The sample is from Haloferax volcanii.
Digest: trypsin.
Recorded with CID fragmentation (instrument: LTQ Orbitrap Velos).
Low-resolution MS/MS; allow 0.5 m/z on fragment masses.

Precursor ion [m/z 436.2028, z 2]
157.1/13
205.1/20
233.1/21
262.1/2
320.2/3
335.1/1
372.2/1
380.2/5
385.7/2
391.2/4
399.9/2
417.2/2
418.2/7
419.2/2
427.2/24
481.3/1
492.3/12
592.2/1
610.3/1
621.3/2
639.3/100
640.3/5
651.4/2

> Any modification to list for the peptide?
No.

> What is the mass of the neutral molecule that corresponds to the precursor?
Result 870.391 Da; calc: (m/z − 1.00728) × 2.

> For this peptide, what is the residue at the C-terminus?
R = arginine.

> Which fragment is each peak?
262.1  y2
391.2  y3
492.3  y4
639.3  y5
320.2  y5^2+
233.1  b2
380.2  b3
481.3  b4
610.3  b5
157.1  y1-H2O
621.3  y5-H2O
205.1  a2
427.2  precursor-H2O^2+
640.3  y5 isotope

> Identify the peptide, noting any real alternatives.
TMFTESR
Reliability: secure, 99%